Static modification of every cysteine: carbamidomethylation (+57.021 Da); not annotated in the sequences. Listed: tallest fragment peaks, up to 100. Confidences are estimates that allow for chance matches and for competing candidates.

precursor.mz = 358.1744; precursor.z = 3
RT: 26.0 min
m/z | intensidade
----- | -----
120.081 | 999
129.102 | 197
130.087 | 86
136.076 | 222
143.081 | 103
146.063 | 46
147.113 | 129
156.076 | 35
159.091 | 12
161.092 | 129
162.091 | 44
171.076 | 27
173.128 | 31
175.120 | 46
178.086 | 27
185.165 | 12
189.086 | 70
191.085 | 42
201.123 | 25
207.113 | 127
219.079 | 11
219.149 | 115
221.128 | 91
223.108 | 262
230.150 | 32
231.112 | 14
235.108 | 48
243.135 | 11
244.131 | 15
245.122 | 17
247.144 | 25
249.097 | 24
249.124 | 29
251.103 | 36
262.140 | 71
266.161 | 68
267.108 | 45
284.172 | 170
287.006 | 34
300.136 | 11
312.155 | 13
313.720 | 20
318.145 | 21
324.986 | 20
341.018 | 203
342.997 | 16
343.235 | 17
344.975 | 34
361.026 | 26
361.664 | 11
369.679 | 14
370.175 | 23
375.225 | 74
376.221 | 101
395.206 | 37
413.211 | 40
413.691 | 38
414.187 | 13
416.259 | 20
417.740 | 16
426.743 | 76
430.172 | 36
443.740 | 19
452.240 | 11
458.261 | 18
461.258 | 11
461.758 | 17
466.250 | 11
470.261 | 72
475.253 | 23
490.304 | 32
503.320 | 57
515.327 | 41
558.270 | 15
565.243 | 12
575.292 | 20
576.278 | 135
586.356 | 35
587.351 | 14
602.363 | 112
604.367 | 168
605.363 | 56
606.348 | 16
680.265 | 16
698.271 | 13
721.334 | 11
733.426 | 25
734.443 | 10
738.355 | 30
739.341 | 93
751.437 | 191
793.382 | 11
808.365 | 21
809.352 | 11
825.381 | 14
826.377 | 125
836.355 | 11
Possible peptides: {"VFSYYQ(+0.98)HK": "near certain"}
Formula: C52H69N11O14; Matched intensity: 53%; Backbone bonds with an ion: 6 of 7; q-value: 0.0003; Precursor neutral mass: 1071.501 Da; Residues the ladder does not order: V1-F2
Peak identities: y1 at 147.113; y2 at 284.172; y3 at 413.211; y3²⁺ at 207.113; y4 at 576.278; y5 at 739.341; y5²⁺ at 370.175; y6 at 826.377; y6²⁺ at 413.691; b2 at 247.144; y1-H2O at 129.102; y1-NH3 at 130.087; y2-H2O at 266.161; y3-H2O at 395.206; y4-H2O at 558.270; y5-NH3²⁺ at 361.664; y6-H2O at 808.365; y6-NH3 at 809.352; a2 at 219.149; int SY-CO at 223.108; int FS at 235.108; int SY at 251.103; int Q(+0.98)H at 267.108; int YQ(+0.98)H at 430.172; immonium F at 120.081; immonium Y at 136.076

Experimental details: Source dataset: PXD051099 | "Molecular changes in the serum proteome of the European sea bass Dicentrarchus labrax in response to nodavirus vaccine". In terms of species, the sample is from Dicentrarchus labrax. The study characterises the serum proteome of European sea bass by shotgun proteomics and compares serum from fish vaccinated against red-spotted grouper nervous necrosis nodavirus (RGNNV) with serum from unvaccinated fish. Sample details: material: blood serum. Cleavage enzyme: trypsin. The measurements were made on Orbitrap Exploris 480.